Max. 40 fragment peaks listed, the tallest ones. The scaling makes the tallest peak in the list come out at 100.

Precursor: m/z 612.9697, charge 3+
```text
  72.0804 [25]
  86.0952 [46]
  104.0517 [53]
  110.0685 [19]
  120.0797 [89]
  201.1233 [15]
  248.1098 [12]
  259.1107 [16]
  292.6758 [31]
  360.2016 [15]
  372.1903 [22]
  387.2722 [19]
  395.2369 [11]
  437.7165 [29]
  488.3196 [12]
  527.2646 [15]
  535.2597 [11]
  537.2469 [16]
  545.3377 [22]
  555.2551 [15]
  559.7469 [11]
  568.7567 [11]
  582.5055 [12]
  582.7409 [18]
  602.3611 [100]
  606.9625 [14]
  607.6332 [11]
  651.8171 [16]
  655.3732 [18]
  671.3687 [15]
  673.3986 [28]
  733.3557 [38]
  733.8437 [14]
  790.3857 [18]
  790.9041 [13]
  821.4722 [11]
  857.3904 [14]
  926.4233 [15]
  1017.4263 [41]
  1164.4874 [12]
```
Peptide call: [+27.9949]-VMLYHQGC[+57.0215]FAGGTVLR
Confidence: 85%
Molecular formula: C81H125N23O22S2 | Share of listed intensity explained: 71% | Cleavages seen: 10 of 15 | Neutral mass: 1835.887 Da | Residues the ladder does not order: V1-M2, H5-G7, V14-R16
Peaks accounted for:
72.08  immonium V
86.10  immonium L/I
104.05  immonium M
110.07  immonium H
120.08  immonium F
201.12  int TV
259.11  b2
292.68  y6-H2O²⁺
372.19  b3
387.27  y3
488.32  y4
535.26  b4
545.34  y5
582.74  b9²⁺
602.36  y6
606.96  p-H2O³⁺
651.82  y12²⁺
673.40  y7
733.36  y13²⁺
857.39  b7
1017.43  b8
1164.49  b9

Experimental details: Sampled organism(s): Morus alba. Recorded for this sample: material: suspension culture cells; extract: total protein, phenol extraction, tryptic digest. Digestion protease: trypsin. Fragmentation: CID; instrument: 6550 iFunnel Q-TOF LC/MS.